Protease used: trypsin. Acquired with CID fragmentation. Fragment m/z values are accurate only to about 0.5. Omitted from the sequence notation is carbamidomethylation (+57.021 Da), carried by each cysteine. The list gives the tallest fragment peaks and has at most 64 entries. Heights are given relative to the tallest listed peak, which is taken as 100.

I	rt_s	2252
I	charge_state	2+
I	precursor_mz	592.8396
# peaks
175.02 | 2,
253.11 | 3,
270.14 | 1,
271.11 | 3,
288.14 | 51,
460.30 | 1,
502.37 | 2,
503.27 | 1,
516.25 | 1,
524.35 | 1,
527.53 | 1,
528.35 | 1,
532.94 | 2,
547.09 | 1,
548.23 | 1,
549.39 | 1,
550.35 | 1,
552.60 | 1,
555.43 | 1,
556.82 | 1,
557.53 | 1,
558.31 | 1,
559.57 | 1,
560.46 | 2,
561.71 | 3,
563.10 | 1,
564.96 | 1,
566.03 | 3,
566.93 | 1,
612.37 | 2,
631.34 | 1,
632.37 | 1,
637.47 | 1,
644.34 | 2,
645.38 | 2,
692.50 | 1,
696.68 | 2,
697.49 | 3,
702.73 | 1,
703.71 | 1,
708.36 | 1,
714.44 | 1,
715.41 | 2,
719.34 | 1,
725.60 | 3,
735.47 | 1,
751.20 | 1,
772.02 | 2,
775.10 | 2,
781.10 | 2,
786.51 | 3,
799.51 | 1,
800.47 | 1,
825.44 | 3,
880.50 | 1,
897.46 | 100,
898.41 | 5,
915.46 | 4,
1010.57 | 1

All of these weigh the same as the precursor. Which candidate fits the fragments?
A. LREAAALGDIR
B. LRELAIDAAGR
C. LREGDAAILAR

A. Per candidate, the matched b and y ions number 13 for A, 6 for B and 5 for C.

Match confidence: 0.99
Peak annotations:
y1: 175.02
b2-NH3: 253.11
y2: 288.14
y6: 644.34
y7: 715.41
b7: 725.60
y8: 786.51
b9: 897.46
y9: 915.46